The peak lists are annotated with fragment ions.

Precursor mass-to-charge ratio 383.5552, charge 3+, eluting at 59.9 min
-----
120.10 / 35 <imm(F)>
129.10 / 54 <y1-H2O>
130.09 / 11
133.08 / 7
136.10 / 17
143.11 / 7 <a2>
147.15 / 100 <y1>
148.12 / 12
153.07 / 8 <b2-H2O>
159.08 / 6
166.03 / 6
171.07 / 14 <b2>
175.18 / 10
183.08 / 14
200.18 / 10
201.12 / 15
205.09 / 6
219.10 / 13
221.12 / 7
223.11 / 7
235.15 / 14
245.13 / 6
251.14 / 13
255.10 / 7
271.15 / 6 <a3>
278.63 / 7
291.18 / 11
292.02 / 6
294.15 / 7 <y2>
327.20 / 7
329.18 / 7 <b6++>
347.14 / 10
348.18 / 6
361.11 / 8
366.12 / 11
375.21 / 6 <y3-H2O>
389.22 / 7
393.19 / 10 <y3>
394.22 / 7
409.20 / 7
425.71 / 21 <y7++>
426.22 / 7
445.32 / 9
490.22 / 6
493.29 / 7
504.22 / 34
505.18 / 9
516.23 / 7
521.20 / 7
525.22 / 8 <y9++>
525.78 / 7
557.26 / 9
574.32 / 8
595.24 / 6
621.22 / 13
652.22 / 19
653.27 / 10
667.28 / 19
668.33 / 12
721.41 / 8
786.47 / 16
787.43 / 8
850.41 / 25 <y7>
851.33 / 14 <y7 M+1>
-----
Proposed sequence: VAKPNFVVM(ox)K (0.99)
Modifications: oxidation on M9; Chemical formula: C53H89N13O13S; Calculated monoisotopic mass: 1147.6424 Da; Precursor mass error: +1.2 ppm; Protein match: N-alpha-acetyltransferase 35, NatC auxiliary subunit (Naa35, Q6PHQ8); Protein positions: 686-695; Taxon: Mus musculus

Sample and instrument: organism=Mus musculus. Cleavage enzyme: trypsin. The fragmentation method was HCD, and the measurements were made on Orbitrap Fusion Lumos. The fragment scans are low resolution (about ±0.5 m/z).